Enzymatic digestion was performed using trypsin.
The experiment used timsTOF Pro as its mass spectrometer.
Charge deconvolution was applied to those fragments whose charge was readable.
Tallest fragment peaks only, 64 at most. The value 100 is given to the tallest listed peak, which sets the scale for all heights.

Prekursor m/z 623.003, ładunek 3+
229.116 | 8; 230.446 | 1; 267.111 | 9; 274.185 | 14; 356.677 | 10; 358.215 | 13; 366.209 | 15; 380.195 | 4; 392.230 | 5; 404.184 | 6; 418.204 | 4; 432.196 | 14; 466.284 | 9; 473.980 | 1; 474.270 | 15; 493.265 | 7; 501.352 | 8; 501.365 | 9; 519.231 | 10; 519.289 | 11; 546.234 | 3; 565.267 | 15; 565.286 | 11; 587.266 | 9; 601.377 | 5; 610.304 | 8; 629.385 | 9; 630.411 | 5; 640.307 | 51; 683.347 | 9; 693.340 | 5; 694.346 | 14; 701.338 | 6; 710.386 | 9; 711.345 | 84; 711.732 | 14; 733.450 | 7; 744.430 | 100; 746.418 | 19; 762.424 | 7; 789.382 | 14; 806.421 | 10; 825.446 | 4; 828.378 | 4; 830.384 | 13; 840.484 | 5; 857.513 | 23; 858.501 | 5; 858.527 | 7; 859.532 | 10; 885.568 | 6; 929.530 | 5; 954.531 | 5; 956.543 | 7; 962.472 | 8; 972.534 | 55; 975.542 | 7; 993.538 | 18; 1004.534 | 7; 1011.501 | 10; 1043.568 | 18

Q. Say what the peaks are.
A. 274.185 y(2) | 744.430 y(6) | 857.513 y(7) | 972.534 y(8) | 1043.568 y(9) | 267.111 b(2) | 380.195 b(3) | 640.307 b(5) | 711.345 b(6) | 840.484 y(7)-NH3 | 954.531 y(8)-H2O | 693.340 b(6)-H2O | 806.421 b(7)-H2O | 229.116 internal-DL

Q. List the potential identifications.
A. EHLLM[+15.9949]ALADLDELLVR
Confidence: 99%

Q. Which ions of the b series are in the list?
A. b2, b3, b5 and b6.

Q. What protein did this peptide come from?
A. Basement membrane-specific heparan sulfate proteoglycan core protein (Hspg2, Q05793), residues 1479 to 1494.

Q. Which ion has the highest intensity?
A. m/z 744.430 is identified as y(6), representing the last 6 residues (DELLVR), charge 1+.

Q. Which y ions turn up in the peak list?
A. y2, y6, y7, y8 and y9.